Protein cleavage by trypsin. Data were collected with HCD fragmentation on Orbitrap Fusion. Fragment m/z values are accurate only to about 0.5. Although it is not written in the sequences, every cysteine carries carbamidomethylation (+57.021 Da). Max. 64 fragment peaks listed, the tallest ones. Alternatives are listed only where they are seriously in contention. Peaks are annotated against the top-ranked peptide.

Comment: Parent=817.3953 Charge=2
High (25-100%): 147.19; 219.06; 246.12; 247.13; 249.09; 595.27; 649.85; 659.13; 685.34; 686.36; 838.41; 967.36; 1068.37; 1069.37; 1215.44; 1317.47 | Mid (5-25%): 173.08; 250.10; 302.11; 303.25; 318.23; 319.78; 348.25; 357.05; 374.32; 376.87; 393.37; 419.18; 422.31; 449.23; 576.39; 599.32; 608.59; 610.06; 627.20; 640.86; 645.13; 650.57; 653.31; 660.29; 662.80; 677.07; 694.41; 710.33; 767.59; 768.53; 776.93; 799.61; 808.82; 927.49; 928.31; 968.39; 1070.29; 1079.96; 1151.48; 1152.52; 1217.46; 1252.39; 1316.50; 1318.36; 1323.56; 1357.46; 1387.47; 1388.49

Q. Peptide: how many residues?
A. 14 residues in total.

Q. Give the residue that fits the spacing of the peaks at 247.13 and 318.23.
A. Here the gap is 71.10, a match for alanine (A) with its residue mass of 71.04.

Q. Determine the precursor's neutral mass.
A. By the relation M = (m/z − 1.00728) × 2, M is 1632.776 Da.

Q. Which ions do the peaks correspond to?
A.
y1	147.19
a2	219.06
y2	246.12
b2	247.13
b3	318.23
y3	393.37
b4	419.18
y5	595.27
y11-H2O(2+)	649.85
y11(2+)	659.13
y12-H2O(2+)	685.34
y12(2+)	694.41
y6	710.33
y7	838.41
y8	967.36
y8 M+1	968.39
y9	1068.37
y9 M+1	1069.37
y10	1215.44
y11	1316.50
y12	1387.47
b12	1388.49

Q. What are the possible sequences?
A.
1. VFATM(ox)TEQDTTFVK (0.99)

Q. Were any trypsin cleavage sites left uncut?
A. Zero.